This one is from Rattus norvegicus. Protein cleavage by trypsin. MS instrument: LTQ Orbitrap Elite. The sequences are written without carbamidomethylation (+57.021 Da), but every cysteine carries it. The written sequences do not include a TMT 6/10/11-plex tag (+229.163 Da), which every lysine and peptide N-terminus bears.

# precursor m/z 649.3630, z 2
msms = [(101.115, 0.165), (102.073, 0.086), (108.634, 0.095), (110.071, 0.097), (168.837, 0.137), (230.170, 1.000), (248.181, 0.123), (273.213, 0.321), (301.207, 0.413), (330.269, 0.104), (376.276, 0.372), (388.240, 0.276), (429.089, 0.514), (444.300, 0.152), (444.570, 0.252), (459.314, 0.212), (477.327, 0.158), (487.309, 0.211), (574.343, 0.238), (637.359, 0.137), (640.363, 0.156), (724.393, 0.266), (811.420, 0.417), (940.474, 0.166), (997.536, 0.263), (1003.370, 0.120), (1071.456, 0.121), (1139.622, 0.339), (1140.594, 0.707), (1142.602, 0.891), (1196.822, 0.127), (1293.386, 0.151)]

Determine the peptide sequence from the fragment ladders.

Since the precursor at m/z 649.3630 has charge 2+, its neutral mass is 1296.711 Da.

y series read C-terminus first; origin at water plus a proton (19.018):
y1 376.276: +357.258 = K(+229.16)
y2 477.327: +101.051 = T
y3 637.359: +160.032 = C(+57.02)
y4 724.393: +87.034 = S
y5 811.420: +87.027 = S
y7 997.536: +186.116 = possibly S + V
Gap between the last y ion and the whole peptide (MH+): 300.18 = A with the terminal +229.16

b fragments, read from the N-terminus, starting with one proton (1.007):
b1 301.207: +300.200 = A with the terminal +229.16
b2 388.240: +87.033 = S
b3 487.309: +99.069 = V
b4 574.343: +87.034 = S

Assigned peptide ASVSSCTK, theoretical mass 1296.711 Da.

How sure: confident
Explained peaks: 230.17 is cleaved tag, 273.21 is a1, 301.21 is b1, 376.28 is y1, 388.24 is b2, 459.31 is a3, 477.33 is y2, 487.31 is b3, 574.34 is b4, 637.36 is y3, 640.36 is p-H2O^2, 724.39 is y4, 811.42 is y5, 997.54 is y7